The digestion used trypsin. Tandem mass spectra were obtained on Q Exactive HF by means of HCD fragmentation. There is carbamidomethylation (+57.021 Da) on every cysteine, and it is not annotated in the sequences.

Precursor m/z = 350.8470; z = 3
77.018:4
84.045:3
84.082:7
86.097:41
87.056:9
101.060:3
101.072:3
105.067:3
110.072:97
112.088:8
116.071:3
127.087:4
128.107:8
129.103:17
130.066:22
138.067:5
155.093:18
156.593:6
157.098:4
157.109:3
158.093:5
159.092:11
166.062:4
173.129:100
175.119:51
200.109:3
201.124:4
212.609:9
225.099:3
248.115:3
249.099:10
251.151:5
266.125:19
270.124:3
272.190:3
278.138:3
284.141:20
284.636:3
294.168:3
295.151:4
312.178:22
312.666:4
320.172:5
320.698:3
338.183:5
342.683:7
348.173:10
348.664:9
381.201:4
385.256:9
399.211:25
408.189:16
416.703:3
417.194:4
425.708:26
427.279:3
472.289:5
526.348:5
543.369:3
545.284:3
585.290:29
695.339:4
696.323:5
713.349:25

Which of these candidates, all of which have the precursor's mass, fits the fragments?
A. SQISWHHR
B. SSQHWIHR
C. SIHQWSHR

Select C (SIHQWSHR).

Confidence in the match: 99%
Fragment ions:
  84.045 imm. Q-NH3
  86.097 imm. L/I
  101.072 imm. Q
  110.072 imm. H
  112.088 imm. R-NH3
  156.593 y2 2+
  157.109 y1-H2O
  158.093 y1-NH3
  159.092 imm. W
  173.129 a2
  175.119 y1
  200.109 y3 2+
  201.124 b2
  225.099 internal-SH
  251.151 internal-IH
  266.125 internal-HQ
  284.141 y4-H2O 2+
  284.636 y4-NH3 2+
  294.168 y2-H2O
  295.151 y2-NH3
  312.178 y2
  320.172 b3-H2O
  338.183 b3
  348.173 y5-H2O 2+
  348.664 y5-NH3 2+
  381.201 y3-H2O
  399.211 y3
  416.703 y6-H2O 2+
  417.194 y6-NH3 2+
  425.708 y6 2+
  585.290 y4
  695.339 y5-H2O
  696.323 y5-NH3
  713.349 y5